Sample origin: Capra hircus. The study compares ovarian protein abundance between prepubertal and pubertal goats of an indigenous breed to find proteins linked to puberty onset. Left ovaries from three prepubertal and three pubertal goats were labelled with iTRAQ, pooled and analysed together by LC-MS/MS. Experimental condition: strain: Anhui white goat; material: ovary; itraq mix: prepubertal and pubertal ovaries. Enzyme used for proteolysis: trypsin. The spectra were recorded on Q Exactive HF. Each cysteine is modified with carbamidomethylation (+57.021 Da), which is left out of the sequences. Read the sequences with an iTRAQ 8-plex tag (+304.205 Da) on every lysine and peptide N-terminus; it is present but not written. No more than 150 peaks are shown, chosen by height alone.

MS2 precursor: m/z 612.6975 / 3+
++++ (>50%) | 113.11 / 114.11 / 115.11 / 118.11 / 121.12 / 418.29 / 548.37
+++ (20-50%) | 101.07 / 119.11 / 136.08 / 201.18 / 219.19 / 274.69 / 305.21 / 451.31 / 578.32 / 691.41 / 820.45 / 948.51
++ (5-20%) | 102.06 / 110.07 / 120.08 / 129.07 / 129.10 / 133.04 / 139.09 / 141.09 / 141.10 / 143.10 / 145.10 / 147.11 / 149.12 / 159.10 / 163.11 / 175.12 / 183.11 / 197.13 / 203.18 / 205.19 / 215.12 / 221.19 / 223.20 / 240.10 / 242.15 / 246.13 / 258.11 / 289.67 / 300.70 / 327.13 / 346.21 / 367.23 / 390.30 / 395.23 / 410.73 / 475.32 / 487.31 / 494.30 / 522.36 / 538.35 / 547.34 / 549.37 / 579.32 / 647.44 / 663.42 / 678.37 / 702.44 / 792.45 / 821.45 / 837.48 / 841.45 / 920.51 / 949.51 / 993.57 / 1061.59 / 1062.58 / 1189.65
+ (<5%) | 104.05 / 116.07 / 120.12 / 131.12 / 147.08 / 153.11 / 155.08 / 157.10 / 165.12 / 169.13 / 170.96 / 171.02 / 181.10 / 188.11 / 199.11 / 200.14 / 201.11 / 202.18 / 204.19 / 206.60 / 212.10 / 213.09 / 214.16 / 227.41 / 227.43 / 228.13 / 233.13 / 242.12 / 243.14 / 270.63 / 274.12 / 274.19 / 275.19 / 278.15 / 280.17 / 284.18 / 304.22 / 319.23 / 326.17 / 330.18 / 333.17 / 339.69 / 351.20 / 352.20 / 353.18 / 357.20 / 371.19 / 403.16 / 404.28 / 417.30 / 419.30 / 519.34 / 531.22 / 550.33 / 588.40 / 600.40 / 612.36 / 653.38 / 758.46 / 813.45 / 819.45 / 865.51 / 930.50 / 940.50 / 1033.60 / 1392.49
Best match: ICLEQLQVPK
Probability: 99%
Also possible: nothing close
Modifications: only the fixed ones
Chemical formula: C68[13C]14H142N20[15N]2O22S
Precursor error: -5.1 ppm
Cleavages seen: 9 of 9
Observed mass: 1835.071 Da
Order not fixed by the main ion series: none
What each peak is: imm. Q 101.07; imm. E 102.06; tag reporter 113.11; tag reporter 114.11; tag reporter 115.11; tag reporter 118.11; tag reporter 119.11; tag reporter 120.12; tag reporter 121.12; imm. C(cam) 133.04; int VP-CO 169.13; int VP 197.13; int QV-CO 200.14; int QL-CO 214.16; int QV 228.13; int QL 242.15; int CL 274.12; y2^2 274.69; y2^2 isotope 275.19; whole tag 305.21; a1 390.30; int CLE 403.16; b1 418.29; b1 isotope 419.30; y1 451.31; int CLEQ 531.22; y2 548.37; y2 isotope 549.37; a2 550.33; b2 578.32; b2 isotope 579.32; y3 647.44; a3 663.42; b3 691.41; y4-NH3 758.46; b4 820.45; b4 isotope 821.45; a5 920.51; b5-H2O 930.50; b5 948.51; b5 isotope 949.51; a6 1033.60; b6 1061.59; b7 1189.65